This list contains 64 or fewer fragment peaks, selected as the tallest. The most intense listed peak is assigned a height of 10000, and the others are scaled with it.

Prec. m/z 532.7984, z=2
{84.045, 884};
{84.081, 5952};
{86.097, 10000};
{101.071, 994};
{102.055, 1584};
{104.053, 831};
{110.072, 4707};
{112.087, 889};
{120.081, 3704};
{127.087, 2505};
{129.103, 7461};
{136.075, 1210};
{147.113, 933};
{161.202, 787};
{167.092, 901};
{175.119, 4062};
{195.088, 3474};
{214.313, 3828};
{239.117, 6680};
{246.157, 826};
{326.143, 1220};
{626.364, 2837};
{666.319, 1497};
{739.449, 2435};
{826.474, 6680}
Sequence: THSIGPISPR, 90%
Modified residues: none
Chemical formula: C46H77N15O14
Calculated mass: 1063.5774 Da
Precursor error: +4.5 ppm
Bonds covered: 4 of 9
From protein: Bleomycin hydrolase (DPMN_015176, A0A9D4ND52)
Precursor neutral mass: 1063.582 Da
Order not fixed by the main ion series: T1-H2, G5-P9
Annotated peaks: 86.097 = imm L/I; 110.072 = imm H; 112.087 = imm R-NH3; 175.119 = y1; 239.117 = b2; 326.143 = b3; 626.364 = y6; 739.449 = y7; 826.474 = y8

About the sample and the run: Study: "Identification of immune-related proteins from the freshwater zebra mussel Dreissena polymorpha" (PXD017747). Derived from Dreissena polymorpha. Enzymatic digestion was performed using trypsin. These spectra were measured on Q Exactive HF.